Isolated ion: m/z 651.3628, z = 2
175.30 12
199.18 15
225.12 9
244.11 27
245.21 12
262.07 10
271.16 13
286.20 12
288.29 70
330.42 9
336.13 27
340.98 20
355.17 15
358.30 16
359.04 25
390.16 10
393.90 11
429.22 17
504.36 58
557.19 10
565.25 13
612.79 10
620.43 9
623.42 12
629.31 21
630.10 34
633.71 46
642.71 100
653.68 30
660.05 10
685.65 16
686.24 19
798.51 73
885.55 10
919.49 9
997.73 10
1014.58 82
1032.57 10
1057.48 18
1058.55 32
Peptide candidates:
  RLITGAADSELR (99%)
Modifications: none | Theoretical neutral mass: 1300.7099 Da | Bonds covered: 6 of 11 | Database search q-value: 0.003 | Organism: Mus musculus
Labelled peaks: 175.30 = y1+ | 271.16 = y2-NH3+ | 288.29 = y2+ | 504.36 = y4+ | 642.71 = prec-H2O++ | 798.51 = b8+ | 885.55 = b9+ | 919.49 = y9+ | 1014.58 = b10+ | 1032.57 = y10+

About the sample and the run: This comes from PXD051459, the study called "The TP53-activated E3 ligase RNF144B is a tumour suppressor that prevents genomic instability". Organism: Mus musculus. Digestion of the proteins employed trypsin. Run on Orbitrap Eclipse, fragmented with HCD. Fragment tolerance: 0.5 m/z.